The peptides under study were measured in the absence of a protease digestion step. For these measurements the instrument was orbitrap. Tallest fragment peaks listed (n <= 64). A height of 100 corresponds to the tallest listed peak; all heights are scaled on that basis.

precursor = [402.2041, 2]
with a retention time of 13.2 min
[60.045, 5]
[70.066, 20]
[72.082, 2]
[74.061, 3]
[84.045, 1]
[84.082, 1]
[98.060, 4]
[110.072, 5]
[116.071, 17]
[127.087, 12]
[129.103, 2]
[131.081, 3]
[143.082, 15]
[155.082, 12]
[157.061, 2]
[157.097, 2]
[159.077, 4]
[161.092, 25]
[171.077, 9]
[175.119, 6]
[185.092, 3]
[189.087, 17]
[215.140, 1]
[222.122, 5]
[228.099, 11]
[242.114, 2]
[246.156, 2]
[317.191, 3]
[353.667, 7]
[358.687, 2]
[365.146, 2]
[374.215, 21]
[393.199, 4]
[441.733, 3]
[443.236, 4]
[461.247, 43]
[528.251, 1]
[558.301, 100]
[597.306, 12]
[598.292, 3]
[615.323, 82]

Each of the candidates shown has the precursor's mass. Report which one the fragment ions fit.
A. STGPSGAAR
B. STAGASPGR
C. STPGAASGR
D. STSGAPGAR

STGPSGAAR, option A. Matched b and y ions: 9 for A, 4 for B, 5 for C and 5 for D.

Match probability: 99%
Assignments:
175.119 y1
246.156 y2
317.191 y3
374.215 y4
461.247 y5
558.301 y6
615.323 y7
358.687 y8++
189.087 b2
443.236 y5-H2O
222.122 y5-H2O++
597.306 y7-H2O
598.292 y7-NH3
171.077 b2-H2O
228.099 b3-H2O
60.045 a1
161.092 a2
393.199 p-H2O++
127.087 int GP-CO
131.081 int TG-CO
143.082 int AA
155.082 int GP
157.097 int PS-CO
159.077 int TG
185.092 int PS
242.114 int GPS
70.066 P immonium
74.061 T immonium